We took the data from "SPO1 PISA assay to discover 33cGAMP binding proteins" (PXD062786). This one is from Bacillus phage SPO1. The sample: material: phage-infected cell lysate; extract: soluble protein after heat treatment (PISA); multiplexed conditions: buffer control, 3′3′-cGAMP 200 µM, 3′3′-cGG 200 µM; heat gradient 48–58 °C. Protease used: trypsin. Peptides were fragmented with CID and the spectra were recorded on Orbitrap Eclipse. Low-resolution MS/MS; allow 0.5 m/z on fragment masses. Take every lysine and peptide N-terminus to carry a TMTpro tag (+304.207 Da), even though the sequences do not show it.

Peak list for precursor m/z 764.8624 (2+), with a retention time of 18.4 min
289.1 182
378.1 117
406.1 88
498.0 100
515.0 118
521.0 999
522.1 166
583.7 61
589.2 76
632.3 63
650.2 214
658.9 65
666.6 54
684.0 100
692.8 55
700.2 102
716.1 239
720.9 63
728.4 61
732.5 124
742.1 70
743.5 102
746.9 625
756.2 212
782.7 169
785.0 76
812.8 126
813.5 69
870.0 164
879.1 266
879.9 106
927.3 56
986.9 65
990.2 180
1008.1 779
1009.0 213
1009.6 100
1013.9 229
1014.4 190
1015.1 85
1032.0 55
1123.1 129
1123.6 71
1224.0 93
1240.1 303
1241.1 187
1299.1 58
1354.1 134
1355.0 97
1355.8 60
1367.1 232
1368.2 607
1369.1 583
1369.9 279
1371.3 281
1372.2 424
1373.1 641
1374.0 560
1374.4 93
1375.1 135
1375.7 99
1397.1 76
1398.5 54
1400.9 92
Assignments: y2 289.1 | y4 515.0 | y6 658.9 | y7 716.1 | y8 879.1 | y9 1008.1 | y10 1123.1 | b1 406.1 | b2 521.0 | b3 650.2 | b5 870.0 | b6 927.3 | b7 1014.4 | b9 1240.1 | y4-NH3 498.0 | y9-H2O 990.2 | b3-H2O 632.3 | a1 378.1 | a4 785.0 | b2 isotope 522.1 | y8 isotope 879.9 | y9 isotope 1009.0 | b9 isotope 1241.1
Likeliest peptide: TDEYGGSPENR [99%]
PTMs: only the fixed ones
Precursor error: -1.5 ppm
Share of listed intensity explained: 41%